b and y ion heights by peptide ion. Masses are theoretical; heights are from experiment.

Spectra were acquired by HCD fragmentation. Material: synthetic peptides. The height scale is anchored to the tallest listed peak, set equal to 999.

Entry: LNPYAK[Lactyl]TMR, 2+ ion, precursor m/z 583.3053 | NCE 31
175.119 650 y_1
228.134 260 b_2
304.165 29 y_4++
325.187 53 b_3
339.684 9 y_5++
407.207 142 y_3
421.215 93 y_6++
430.729 11 b_7++
469.742 836 y_7++
488.250 75 b_4
496.250 12 b_8++
526.763 25 y_8++
607.323 205 y_4
678.360 506 y_5
841.424 294 y_6
938.476 999 y_7
1052.519 34 y_8

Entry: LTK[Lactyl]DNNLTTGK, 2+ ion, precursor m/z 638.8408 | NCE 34
147.113 169 y_1
204.134 290 y_2
215.139 185 b_2
305.182 403 y_3
406.230 452 y_4
415.255 21 b_3
519.314 124 y_5
530.282 16 b_4
531.775 198 y_9++
582.299 164 y_10++
633.357 120 y_6
644.325 9 b_5
747.400 307 y_7
758.368 85 b_6
862.427 999 y_8
871.452 18 b_7
1062.543 630 y_9
1163.590 202 y_10

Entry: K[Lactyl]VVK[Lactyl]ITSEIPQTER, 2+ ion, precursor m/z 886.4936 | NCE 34
175.119 164 y_1
300.192 589 b_2
304.162 31 y_2
399.260 392 b_3
405.209 36 y_3
533.268 16 y_4
599.376 183 b_4
630.321 600 y_5
712.460 54 b_5
743.405 211 y_6
813.508 18 b_6
872.447 88 y_7
959.479 252 y_8
1060.527 999 y_9
1173.611 650 y_10
1373.727 473 y_11
1472.796 404 y_12
1571.864 29 y_13

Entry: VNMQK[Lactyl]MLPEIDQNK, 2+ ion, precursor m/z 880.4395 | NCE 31
147.113 491 y_1
214.119 599 b_2
261.156 289 y_2
345.159 151 b_3
389.214 300 y_3
459.233 17 b_7++
473.218 212 b_4
504.241 368 y_4
544.276 51 y_9++
572.280 95 b_9++
617.325 281 y_5
673.334 233 b_5
686.336 80 b_11++
746.368 182 y_6
804.374 125 b_6
807.387 48 b_13++
830.905 51 y_13++
843.421 999 y_7
917.458 85 b_7
956.505 323 y_8
1087.545 376 y_9
1143.554 49 b_9
1287.661 203 y_10
1371.665 37 b_11
1415.720 17 y_11

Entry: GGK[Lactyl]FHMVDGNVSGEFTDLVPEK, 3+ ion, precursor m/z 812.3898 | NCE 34
115.050 9 b_2
147.113 156 y_1
187.108 29 y_3++
276.155 107 y_2
300.150 12 b_5++
315.166 180 b_3
373.208 999 y_3
472.277 134 y_4
558.251 43 b_10++
585.361 45 y_5
599.294 94 b_5
607.785 51 b_11++
651.301 17 b_12++
700.388 63 y_6
730.334 142 b_6
744.333 21 b_14++
801.435 111 y_7
829.403 156 b_7
944.429 123 b_8
948.504 103 y_8
1001.451 95 b_9
1077.546 39 y_9
1115.494 393 b_10
1134.568 114 y_10
1214.562 121 b_11
1221.600 181 y_11
1301.594 38 b_12
1358.616 25 b_13
1487.658 42 b_14

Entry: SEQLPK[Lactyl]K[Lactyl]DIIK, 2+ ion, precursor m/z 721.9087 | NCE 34
147.113 55 y_1
217.082 240 b_2
260.197 32 y_2
345.140 443 b_3
373.281 25 y_3
458.225 60 b_4
488.308 56 y_4
493.300 252 y_7++
549.842 12 y_8++
688.424 91 y_5
888.540 55 y_6
985.593 999 y_7
1098.677 160 y_8
1226.735 24 y_9

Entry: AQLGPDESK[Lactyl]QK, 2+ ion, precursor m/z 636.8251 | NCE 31
147.113 149 y_1
200.103 999 b_2
275.171 60 y_2
313.187 101 b_3
346.185 16 y_5++
370.208 38 b_4
452.225 233 y_7++
475.287 53 y_3
480.735 121 y_8++
537.277 89 y_9++
562.320 95 y_4
582.288 12 b_6
601.307 52 y_10++
691.362 108 y_5
806.389 57 y_6
903.442 290 y_7
960.463 503 y_8
1073.547 292 y_9
1126.537 8 b_10

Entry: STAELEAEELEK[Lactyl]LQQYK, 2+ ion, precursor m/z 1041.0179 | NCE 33
147.113 291 y_1
189.087 140 b_2
260.124 92 b_3
310.176 388 y_2
389.167 473 b_4
438.235 277 y_3
502.251 211 b_5
566.293 403 y_4
631.293 142 b_6
679.377 516 y_5
879.493 519 y_6
1008.536 431 y_7
1121.620 321 y_8
1250.663 407 y_9
1379.705 430 y_10
1450.742 999 y_11
1579.785 438 y_12

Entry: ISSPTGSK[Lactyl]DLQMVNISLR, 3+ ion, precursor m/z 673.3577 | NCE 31
175.119 257 y_1
201.123 329 b_2
288.155 41 b_3
288.203 98 y_2
351.219 15 y_6++
375.235 423 y_3
385.208 30 b_4
480.768 15 y_8++
486.256 132 b_5
488.319 495 y_4
529.772 12 b_10++
537.310 6 y_9++
543.277 93 b_6
602.362 999 y_5
630.309 111 b_7
659.321 85 b_12++
694.882 9 y_11++
701.430 725 y_6
766.909 39 y_13++
817.433 39 y_14++
822.419 6 b_15++
830.425 83 b_8
832.471 925 y_7
865.959 50 y_15++
909.475 9 y_16++
922.477 6 b_17++
945.452 179 b_9
960.530 549 y_8
1058.536 9 b_10
1073.614 44 y_9
1186.595 88 b_11
1188.641 107 y_10
1317.635 34 b_12
1388.757 14 y_11
1416.704 6 b_13
1530.747 4 b_14
1532.810 29 y_13

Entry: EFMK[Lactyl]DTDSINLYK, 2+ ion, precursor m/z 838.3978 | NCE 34
147.113 502 y_1
277.118 871 b_2
310.176 543 y_2
423.260 260 y_3
537.303 576 y_4
650.387 79 y_5
737.419 279 y_6
852.446 248 y_7
953.494 506 y_8
1068.521 999 y_9
1268.637 505 y_10
1399.677 233 y_11

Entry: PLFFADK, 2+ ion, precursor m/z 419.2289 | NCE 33
147.113 660 y_1
211.144 630 b_2
262.140 903 y_2
333.177 999 y_3
358.213 185 b_3
480.245 758 y_4
505.281 87 b_4
627.314 945 y_5
740.398 584 y_6

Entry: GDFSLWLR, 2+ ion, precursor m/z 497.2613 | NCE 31
173.056 155 b_2
175.119 397 y_1
288.203 227 y_2
294.187 41 y_4++
320.124 68 b_3
407.156 34 b_4
468.751 10 y_7++
474.282 772 y_3
587.366 588 y_4
674.398 999 y_5
819.404 20 b_7
821.467 261 y_6

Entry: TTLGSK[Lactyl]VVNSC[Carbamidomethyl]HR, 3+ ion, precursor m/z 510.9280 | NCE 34
175.119 780 y_1
203.103 999 b_2
312.178 379 y_2
373.208 31 b_4
608.299 411 y_10++
660.356 225 b_6
1215.590 118 y_10

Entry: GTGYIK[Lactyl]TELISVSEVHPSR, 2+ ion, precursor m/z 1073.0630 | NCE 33
159.076 84 b_2
175.119 449 y_1
216.098 73 b_3
262.151 114 y_2
359.204 554 y_3
379.161 191 b_4
492.245 91 b_5
496.263 274 y_4
595.331 244 y_5
612.341 95 y_11++
692.361 61 b_6
724.374 49 y_6
811.406 301 y_7
910.474 189 y_8
997.506 999 y_9
1110.590 581 y_10
1223.674 493 y_11
1334.720 79 b_12
1352.717 536 y_12
1453.765 918 y_13
1653.881 628 y_14
1766.965 132 y_15